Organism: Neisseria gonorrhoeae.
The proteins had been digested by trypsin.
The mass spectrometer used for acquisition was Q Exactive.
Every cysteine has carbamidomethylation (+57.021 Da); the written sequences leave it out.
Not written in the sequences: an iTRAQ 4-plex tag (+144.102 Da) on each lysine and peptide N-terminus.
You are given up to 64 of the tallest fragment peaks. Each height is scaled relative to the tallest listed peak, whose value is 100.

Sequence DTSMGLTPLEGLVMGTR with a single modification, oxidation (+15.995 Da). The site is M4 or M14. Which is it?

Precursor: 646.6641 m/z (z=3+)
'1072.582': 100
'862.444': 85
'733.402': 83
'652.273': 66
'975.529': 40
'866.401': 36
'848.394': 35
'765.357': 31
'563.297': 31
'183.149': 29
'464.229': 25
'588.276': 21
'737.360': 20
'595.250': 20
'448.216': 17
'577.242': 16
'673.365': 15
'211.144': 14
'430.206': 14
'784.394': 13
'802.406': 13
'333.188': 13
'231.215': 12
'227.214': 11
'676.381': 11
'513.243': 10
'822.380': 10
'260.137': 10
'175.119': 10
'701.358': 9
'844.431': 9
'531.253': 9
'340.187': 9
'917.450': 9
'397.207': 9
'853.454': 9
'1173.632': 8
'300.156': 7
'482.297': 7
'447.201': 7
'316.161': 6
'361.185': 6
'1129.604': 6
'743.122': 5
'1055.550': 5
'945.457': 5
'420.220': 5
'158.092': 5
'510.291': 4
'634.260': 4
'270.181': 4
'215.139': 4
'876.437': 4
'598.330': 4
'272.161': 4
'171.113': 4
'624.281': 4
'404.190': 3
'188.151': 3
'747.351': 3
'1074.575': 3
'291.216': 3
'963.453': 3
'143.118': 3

Agreement with y7 at 733.402, y8 at 862.444 and y10 at 1072.582 is found for M4 but not for M14. The site is M4: DTSM[+15.9949]GLTPLEGLVMGTR.

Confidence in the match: 0.99
Assigned peaks:
- y10, 1072.582
- y8, 862.444
- y7, 733.402
- b5, 652.273
- y9, 975.529
- b7, 866.401
- b7-H2O, 848.394
- b6, 765.357
- y5, 563.297
- int PL-CO, 183.149
- y4, 464.229
- b5-CH4SO, 588.276
- a6, 737.360
- b4, 595.250
- b3, 448.216
- b4-H2O, 577.242
- int PL, 211.144
- b3-H2O, 430.206
- b7-CH4SO, 802.406
- y3, 333.188
- y6, 676.381
- b1, 260.137
- y1, 175.119
- b6-CH4SO, 701.358
- y8-H2O, 844.431
- b4-CH4SO, 531.253
- int PLE, 340.187
- int PLEG, 397.207
- y11, 1173.632
- int LEG, 300.156
- y4-NH3, 447.201
- y3-NH3, 316.161
- b2, 361.185
- y10-NH3, 1055.550
- a3, 420.220
- y1-NH3, 158.092
- int PLEGL, 510.291
- b5-H2O, 634.260
- int GLV, 270.181
- int LT, 215.139
- int GLT, 272.161
- int GL, 171.113
- a5, 624.281
- b6-H2O, 747.351
- b8, 963.453
- int GL-CO, 143.118